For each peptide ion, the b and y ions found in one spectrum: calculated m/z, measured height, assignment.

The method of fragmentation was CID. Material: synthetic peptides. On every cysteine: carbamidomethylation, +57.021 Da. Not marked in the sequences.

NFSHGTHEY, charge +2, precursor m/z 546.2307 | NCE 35
182.081 4 y1+
262.119 14 b2+
272.119 1 b5++
275.119 1 y4++
303.630 1 y5++
311.124 4 y2+
349.151 4 b3+
372.159 4 y6++
391.172 15 b7++
415.675 20 y7++
448.183 8 y3+
455.694 100 b8++
486.210 6 b4+
489.209 14 y8++
606.252 17 y5+
644.279 4 b6+
743.311 20 y6+
781.338 22 b7+
830.343 41 y7+
910.380 2 b8+
977.411 1 y8+

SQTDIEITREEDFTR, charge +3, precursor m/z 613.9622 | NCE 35
175.119 1 y1+
212.121 1 y3++
216.098 27 b2+
269.635 1 y4++
276.167 1 y2+
317.146 6 b3+
334.156 1 y5++
423.235 22 y3+
432.173 4 b4+
476.728 7 y7++
522.770 4 b9++
527.252 27 y8++
538.262 7 y4+
545.257 6 b5+
583.794 27 y9++
587.291 40 b10++
648.315 40 y10++
651.812 3 b11++
667.305 4 y5+
674.299 4 b6+
704.857 31 y11++
709.326 4 b12++
762.370 100 y12++
782.860 1 b13++
787.383 3 b7+
796.347 9 y6+
888.431 2 b8+
952.448 1 y7+
1044.532 1 b9+
1053.496 1 y8+
1166.580 1 y9+
1173.575 1 b10+
1295.623 1 y10+

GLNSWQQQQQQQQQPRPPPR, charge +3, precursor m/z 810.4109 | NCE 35
233.642 1 y4++
272.172 4 y2+
285.156 5 b3+
360.219 29 y6++
369.224 2 y3+
372.188 4 b4+
424.248 24 y7++
466.277 30 y4+
488.278 18 y8++
552.307 42 y9++
558.267 12 b5+
616.336 29 y10++
622.378 14 y5+
680.366 49 y11++
686.326 28 b6+
719.431 23 y6+
744.395 87 y12++
847.490 4 y7+
872.453 100 y14++
942.443 10 b8+
975.548 3 y8+
1031.004 25 b17++
1070.501 7 b9+
1079.531 3 b18++
1103.607 2 y9+
1128.057 4 b19++
1186.602 4 y19++
1198.560 10 b10+
1231.665 1 y10+
1326.619 6 b11+
1359.724 2 y11+
1454.677 2 b12+
1487.783 1 y12+
1582.736 4 b13+
1710.794 3 b14+

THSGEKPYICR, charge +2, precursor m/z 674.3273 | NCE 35
239.114 38 b2+
326.146 12 b3+
335.150 5 y2+
354.679 1 y5++
383.167 2 b4+
418.726 2 y6++
448.234 5 y3+
450.714 1 b8++
483.247 1 y7++
507.256 1 b9++
511.758 3 y8++
512.210 29 b5+
555.274 68 y9++
587.271 4 b10++
611.297 6 y4+
623.803 18 y10++
640.305 31 b6+
708.350 100 y5+
737.358 1 b7+
836.445 41 y6+
900.421 4 b8+
965.487 9 y7+
1013.505 6 b9+
1022.509 60 y8+
1109.541 99 y9+
1173.536 3 b10+

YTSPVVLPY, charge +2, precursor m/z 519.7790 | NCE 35
182.081 14 y1+
265.118 1 b2+
279.134 28 y2+
352.150 1 b3+
392.218 94 y3+
449.203 1 b4+
491.286 14 y4+
548.271 4 b5+
590.355 1 y5+
647.340 100 b6+
687.408 1 y6+
760.424 20 b7+
774.440 2 y7+
857.477 11 b8+
875.487 1 y8+

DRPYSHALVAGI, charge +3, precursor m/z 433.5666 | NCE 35
132.102 2 y1+
185.098 1 b3++
189.123 4 y2+
260.160 2 y3+
272.135 1 b2+
310.145 1 b5++
340.708 1 y7++
359.229 1 y4+
369.188 1 b3+
378.675 1 b6++
384.224 1 y8++
414.193 1 b7++
470.735 2 b8++
472.313 1 y5+
514.282 1 y10++
520.270 10 b9++
532.251 1 b4+
543.350 1 y6+
555.788 25 b10++
584.299 100 b11++
592.333 1 y11++
619.283 1 b5+
680.409 1 y7+
756.342 1 b6+
767.441 1 y8+
827.379 1 b7+
940.464 1 b8+
1039.532 1 b9+

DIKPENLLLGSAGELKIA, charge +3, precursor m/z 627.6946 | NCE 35
203.139 8 y2+
229.118 1 b2+
287.184 1 y5++
292.158 1 b5++
331.234 3 y3+
349.179 1 b6++
351.213 1 y7++
357.213 3 b3+
394.729 1 y8++
405.721 2 b7++
423.240 1 y9++
444.318 3 y4+
454.266 1 b4+
462.263 8 b8++
479.782 2 y10++
518.805 22 b9++
536.324 1 y11++
547.316 5 b10++
573.361 2 y5+
583.309 2 b5+
590.832 3 b11++
626.351 1 b12++
630.382 2 y6+
649.888 1 y13++
654.862 1 b13++
697.352 1 b6+
701.419 2 y7+
714.409 1 y14++
719.383 4 b14++
762.935 1 y15++
775.925 13 b15++
788.451 2 y8+
826.983 1 y16++
839.972 100 b16++
845.473 5 y9+
883.525 1 y17++
896.514 41 b17++
923.520 6 b8+
958.557 3 y10+
1036.604 3 b9+
1071.641 1 y11+
1093.625 1 b10+
1180.657 1 b11+
1184.725 1 y12+
1251.694 1 b12+
1298.768 1 y13+
1308.716 1 b13+
1437.758 1 b14+
1550.842 1 b15+

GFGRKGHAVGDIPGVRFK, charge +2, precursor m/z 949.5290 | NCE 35
294.181 1 y2+
418.220 2 b4+
450.282 1 y3+
484.265 1 b10++
544.317 1 y10++
546.315 2 b5+
549.351 1 y4+
579.835 1 y11++
598.320 1 b12++
603.336 1 b6+
606.372 1 y5+
646.847 1 b13++
648.365 1 y12++
676.875 1 y13++
703.425 9 y6+
724.891 1 b15++
740.395 2 b7+
740.923 2 y14++
802.942 9 b16++
811.432 2 b8+
816.509 86 y7+
847.484 2 y16++
876.476 10 b17++
910.501 2 b9+
931.536 11 y8+
967.522 1 b10+
988.557 2 y9+
1082.549 100 b11+
1087.626 1 y10+
1158.663 1 y11+
1195.633 6 b12+
1292.686 1 b13+
1295.722 1 y12+
1349.707 1 b14+
1352.743 3 y13+
1448.776 1 b15+
1480.838 2 y14+
1636.939 1 y15+

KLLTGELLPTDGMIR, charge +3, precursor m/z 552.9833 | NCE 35
175.119 5 y1+
178.139 1 b3++
210.125 1 y3++
228.663 1 b4++
238.636 1 y4++
242.186 3 b2+
257.173 1 b5++
288.203 7 y2+
296.150 1 y5++
321.695 1 b6++
355.270 6 b3+
378.237 6 b7++
395.200 100 y7++
434.779 35 b8++
451.742 8 y8++
456.318 14 b4+
476.265 14 y4+
483.305 9 b9++
508.284 7 y9++
513.340 4 b5+
533.829 24 b10++
591.292 17 y5+
591.342 17 b11++
601.316 3 y11++
619.853 7 b12++
642.382 8 b6+
651.840 7 y12++
685.373 4 b13++
692.340 8 y6+
708.382 5 y13++
741.915 11 b14++
755.466 42 b7+
764.924 16 y14++
789.392 63 y7+
868.550 78 b8+
902.476 1 y8+
965.603 1 b9+
1015.560 1 y9+
1066.651 1 b10+
1144.603 1 y10+
1181.678 1 b11+
1238.699 1 b12+
1302.672 1 y12+

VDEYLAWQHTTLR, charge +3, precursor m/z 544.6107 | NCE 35
175.119 2 y1+
195.129 1 y3++
215.103 13 b2+
288.203 1 y2+
314.182 2 y5++
344.145 6 b3+
378.212 2 y6++
389.251 1 y3+
471.251 17 y7++
490.298 2 y4+
506.770 53 y8++
507.209 53 b4+
563.312 27 y9++
571.767 1 b9++
620.293 5 b5+
622.291 2 b10++
627.357 2 y5+
644.844 49 y10++
672.815 1 b11++
691.330 5 b6+
709.365 100 y11++
729.357 1 b12++
755.416 1 y6+
766.878 44 y12++
877.409 1 b7+
941.495 2 y7+
1005.468 1 b8+
1012.532 1 y8+
1125.616 1 y9+
1243.574 1 b10+

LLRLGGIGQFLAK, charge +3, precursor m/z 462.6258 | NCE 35
147.113 3 y1+
166.121 1 y3++
192.142 1 b3++
218.150 8 y2+
227.175 4 b2+
239.655 1 y4++
277.195 1 b5++
303.684 2 y5++
305.705 5 b6++
331.234 6 y3+
332.195 20 y6++
362.247 29 b7++
383.277 4 b3+
388.737 13 y7++
390.758 4 b8++
417.248 3 y8++
445.758 2 y9++
454.787 10 b9++
478.302 24 y4+
496.361 1 b4+
502.300 2 y10++
528.322 8 b10++
553.382 5 b5+
580.351 68 y11++
584.864 9 b11++
606.361 16 y5+
610.404 47 b6+
620.382 6 b12++
636.893 39 y12++
663.382 100 y6+
723.488 27 b7+
776.466 1 y7+
780.509 3 b8+
833.488 1 y8+
890.509 1 y9+
908.568 1 b9+
1055.636 1 b10+

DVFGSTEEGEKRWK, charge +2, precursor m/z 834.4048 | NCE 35
333.192 6 y2+
362.171 2 b3+
419.193 4 b4+
466.751 2 y7++
489.293 23 y3+
506.225 6 b5+
531.272 2 y8++
581.796 3 y9++
590.262 5 b11++
607.272 6 b6+
617.388 38 y4+
625.312 11 y10++
653.823 20 y11++
668.312 9 b12++
727.357 72 y12++
736.315 7 b7+
746.431 5 y5+
761.352 34 b13++
776.891 100 y13++
803.452 46 y6+
865.357 5 b8+
922.379 3 b9+
932.495 30 y7+
1051.422 7 b10+
1061.537 17 y8+
1162.585 12 y9+
1179.516 4 b11+
1249.617 7 y10+
1306.639 14 y11+
1335.618 11 b12+
1453.707 6 y12+
1521.697 10 b13+